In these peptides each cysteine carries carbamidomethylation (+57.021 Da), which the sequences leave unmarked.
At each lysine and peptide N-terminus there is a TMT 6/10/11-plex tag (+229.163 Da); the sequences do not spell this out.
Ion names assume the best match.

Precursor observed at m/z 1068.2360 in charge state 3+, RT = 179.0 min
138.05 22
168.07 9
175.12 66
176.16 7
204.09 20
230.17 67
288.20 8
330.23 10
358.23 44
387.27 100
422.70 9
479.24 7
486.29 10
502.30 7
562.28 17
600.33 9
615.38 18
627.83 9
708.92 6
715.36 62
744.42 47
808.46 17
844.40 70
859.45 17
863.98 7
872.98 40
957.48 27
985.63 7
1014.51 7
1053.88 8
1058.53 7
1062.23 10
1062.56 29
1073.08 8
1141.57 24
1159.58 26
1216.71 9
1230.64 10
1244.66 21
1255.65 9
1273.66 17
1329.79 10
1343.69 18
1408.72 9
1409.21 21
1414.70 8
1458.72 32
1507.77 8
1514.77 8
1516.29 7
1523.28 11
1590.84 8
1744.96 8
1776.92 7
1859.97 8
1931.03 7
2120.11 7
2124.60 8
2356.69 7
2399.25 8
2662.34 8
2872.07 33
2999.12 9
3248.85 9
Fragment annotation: 175.12 = y1 | 288.20 = y2 | 387.27 = y3 | 502.30 = y4 | 615.38 = y5 | 744.42 = y6 | 859.45 = y7 | 1216.71 = y8 | 1329.79 = y9 | 708.92 = y10^2+ | 808.46 = y12^2+ | 1744.96 = y13 | 872.98 = y13^2+ | 1859.97 = y14 | 1931.03 = y15 | 1073.08 = y17^2+ | 1244.66 = y20^2+ | 358.23 = b1 | 486.29 = b2 | 600.33 = b3 | 715.36 = b4 | 844.40 = b5 | 957.48 = b6 | 1058.53 = b7 | 1159.58 = b8 | 1343.69 = b10 | 1458.72 = b11 | 1408.72 = b21^2+ | 863.98 = y13-H2O^2+ | 1141.57 = b8-H2O | 330.23 = a1 | 1062.23 = precursor-H2O^3+ | 1062.56 = precursor-NH3^3+ | 230.17 = whole tag | 1409.21 = b21^2+ M+1
Proposed peptides:
1. QQNDELTTLADEAQSLKDEIDVLR (0.99)
Theoretical neutral mass: 3201.6771 Da | Error: +2.8 ppm | Bonds covered: 22 of 23 | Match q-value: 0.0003 | Protein's organism: Homo sapiens | Observed mass: 3201.686 Da

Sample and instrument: The origin of the sample is Homo sapiens. Sample conditions: material: lung tissue; clinical group: never-smoker lung adenocarcinoma without EGFR or ALK alteration; extract: tryptic peptides, high-pH reversed-phase fraction, global proteome; fraction: 22. Digestion: trypsin. Measured on Q Exactive (HCD).